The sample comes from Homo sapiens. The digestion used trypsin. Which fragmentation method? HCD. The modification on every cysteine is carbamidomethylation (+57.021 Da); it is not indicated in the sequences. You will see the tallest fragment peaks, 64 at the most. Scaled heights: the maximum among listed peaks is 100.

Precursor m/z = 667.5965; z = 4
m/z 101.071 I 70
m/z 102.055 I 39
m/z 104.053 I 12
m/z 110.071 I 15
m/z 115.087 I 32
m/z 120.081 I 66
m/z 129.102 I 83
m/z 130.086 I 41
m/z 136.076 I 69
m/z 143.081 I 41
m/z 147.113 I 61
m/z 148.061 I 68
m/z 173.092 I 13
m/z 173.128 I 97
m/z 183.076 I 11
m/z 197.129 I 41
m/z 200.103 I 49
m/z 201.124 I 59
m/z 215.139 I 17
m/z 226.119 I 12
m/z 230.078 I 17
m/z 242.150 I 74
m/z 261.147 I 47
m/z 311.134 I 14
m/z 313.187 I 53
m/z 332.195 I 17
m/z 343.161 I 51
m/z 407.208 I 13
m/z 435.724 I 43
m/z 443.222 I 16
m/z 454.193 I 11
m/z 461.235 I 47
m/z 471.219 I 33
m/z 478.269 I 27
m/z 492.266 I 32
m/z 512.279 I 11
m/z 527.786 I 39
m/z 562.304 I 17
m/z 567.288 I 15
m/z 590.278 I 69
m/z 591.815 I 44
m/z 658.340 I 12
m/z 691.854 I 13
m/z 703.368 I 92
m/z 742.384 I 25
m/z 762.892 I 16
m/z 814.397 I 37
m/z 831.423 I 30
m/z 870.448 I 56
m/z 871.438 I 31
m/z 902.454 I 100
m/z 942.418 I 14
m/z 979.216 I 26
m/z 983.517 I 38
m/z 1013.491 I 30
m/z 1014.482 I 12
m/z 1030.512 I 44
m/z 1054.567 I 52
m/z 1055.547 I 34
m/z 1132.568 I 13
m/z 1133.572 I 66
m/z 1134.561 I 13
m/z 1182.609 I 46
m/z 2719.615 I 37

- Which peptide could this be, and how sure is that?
  AAVAQASRDLAQINDLQAQLEEANK, probability 0.99

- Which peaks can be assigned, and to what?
  101.071 immonium Q, 102.055 immonium E, 115.087 a2, 129.102 y1-H2O, 130.086 y1-NH3, 143.081 b2, 147.113 y1, 200.103 int. AQ, 230.078 int. ND, 242.150 b3, 313.187 b4, 332.195 y3, 343.161 int. IND, 407.208 y7-H2O(2+), 435.724 b9(2+), 443.222 y4-H2O, 461.235 y4, 471.219 int. QIND, 492.266 b10(2+), 512.279 b6, 527.786 b11(2+), 590.278 y5, 591.815 b12(2+), 703.368 y6, 762.892 b15(2+), 814.397 y7-NH3, 831.423 y7, 870.448 b9, 902.454 y8, 983.517 b10, 1013.491 y9-NH3, 1030.512 y9, 1054.567 b11, 1182.609 b12

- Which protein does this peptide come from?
  Unconventional myosin-XVIIIa (MYO18A, Q92614), residues 1764 to 1788.

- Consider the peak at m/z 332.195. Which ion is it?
  Peak m/z 332.195 -> y3: the last 3 residues (ANK), charge 1+.